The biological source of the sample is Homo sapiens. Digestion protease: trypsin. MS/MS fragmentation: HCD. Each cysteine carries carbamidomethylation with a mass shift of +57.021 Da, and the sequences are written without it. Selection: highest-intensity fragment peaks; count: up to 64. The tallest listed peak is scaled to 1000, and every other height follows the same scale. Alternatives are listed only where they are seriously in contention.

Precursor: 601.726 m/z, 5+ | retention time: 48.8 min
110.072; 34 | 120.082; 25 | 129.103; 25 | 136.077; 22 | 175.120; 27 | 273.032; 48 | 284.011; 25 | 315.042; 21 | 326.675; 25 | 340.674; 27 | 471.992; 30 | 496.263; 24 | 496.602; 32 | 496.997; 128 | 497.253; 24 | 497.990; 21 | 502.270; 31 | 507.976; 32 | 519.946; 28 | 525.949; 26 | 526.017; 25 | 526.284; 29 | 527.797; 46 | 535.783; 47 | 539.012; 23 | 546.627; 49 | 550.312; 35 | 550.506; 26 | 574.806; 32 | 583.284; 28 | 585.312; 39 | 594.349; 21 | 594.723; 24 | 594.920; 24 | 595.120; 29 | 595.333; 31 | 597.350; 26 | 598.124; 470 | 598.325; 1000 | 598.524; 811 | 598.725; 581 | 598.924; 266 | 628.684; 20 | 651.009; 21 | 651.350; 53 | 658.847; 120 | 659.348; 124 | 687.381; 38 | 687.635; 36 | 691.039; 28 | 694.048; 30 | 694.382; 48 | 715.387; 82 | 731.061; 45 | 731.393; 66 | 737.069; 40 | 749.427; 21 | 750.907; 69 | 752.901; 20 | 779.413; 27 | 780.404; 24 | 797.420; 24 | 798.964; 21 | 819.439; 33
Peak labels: 175.120 is y1 | 527.797 is y8(2+) | 585.312 is y9(2+) | 658.847 is y10(2+) | 715.387 is y11(2+) | 750.907 is y12(2+) | 819.439 is y13(2+) | 546.627 is y13(3+) | 651.350 is y16(3+) | 694.048 is y17(3+) | 797.420 is b7 | 752.901 is b13(2+) | 502.270 is b13(3+) | 525.949 is b14(3+) | 651.009 is b17(3+) | 583.284 is b5-18 | 340.674 is b6-18(2+) | 779.413 is b7-18 | 598.124 is precursor-18(5+) | 598.325 is precursor-17(5+) | 110.072 is H immonium | 120.082 is F immonium | 136.077 is Y immonium | 526.284 is b14(3+) iso1 | 598.524 is precursor-17(5+) iso1 | 598.725 is precursor-17(5+) iso2 | 598.924 is precursor-17(5+) iso3 | 659.348 is y10(2+) iso1 | 694.382 is y17(3+) iso1
Proposed sequence: EEVRSPVQKNTVHAIFDTQAIFYRR 90%
Modifications: none
Elemental formula: C134H210N40O39
Theoretical neutral mass: 3003.5679 Da
Bonds covered: 10 of 24
Protein: Calpain-6 (CAPN6, Q9Y6Q1)